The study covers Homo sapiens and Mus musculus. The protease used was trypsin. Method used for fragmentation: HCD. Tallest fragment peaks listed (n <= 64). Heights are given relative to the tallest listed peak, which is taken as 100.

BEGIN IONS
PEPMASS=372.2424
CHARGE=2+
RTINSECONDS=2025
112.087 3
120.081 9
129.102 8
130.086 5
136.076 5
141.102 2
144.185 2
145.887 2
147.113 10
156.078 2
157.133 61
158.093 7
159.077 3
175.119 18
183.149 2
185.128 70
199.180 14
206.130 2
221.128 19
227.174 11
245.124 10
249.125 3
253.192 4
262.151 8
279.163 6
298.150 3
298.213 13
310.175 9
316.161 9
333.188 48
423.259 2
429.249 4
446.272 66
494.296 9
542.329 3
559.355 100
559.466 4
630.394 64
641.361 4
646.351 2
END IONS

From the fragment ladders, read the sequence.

Neutral precursor mass: 742.470 Da, from m/z 372.2424 at charge 2+.

y ladder from the C-terminus, baseline water + proton = 19.018:
y1 175.119: +156.101 = R
y2 262.151: +87.032 = S
y3 333.188: +71.037 = A
y4 446.272: +113.084 = L/I
y5 559.355: +113.083 = L/I
y6 630.394: +71.039 = A
How far from the last y ion to MH+? 113.08 = L/I

b series, N-terminal end first, starting from the mass of a proton (1.007):
b2 185.128: +184.121 = perhaps A + L/I (order unknown)
b3 298.213: +113.085 = L/I

The matched peptide reads LALLASR and has a calculated mass of 742.470 Da. The masses do not tell L from I, so that choice is not read from the ladders.

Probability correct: 0.99
Labelled peaks:
175.12: y1+
262.15: y2+
333.19: y3+
446.27: y4+
559.36: y5+
630.39: y6+
185.13: b2+
298.21: b3+
158.09: y1-NH3+
245.12: y2-NH3+
316.16: y3-NH3+
429.25: y4-NH3+
542.33: y5-NH3+
157.13: a2+
159.08: internal AS
199.18: internal LL-CO
227.17: internal LL
112.09: Imm-R-NH3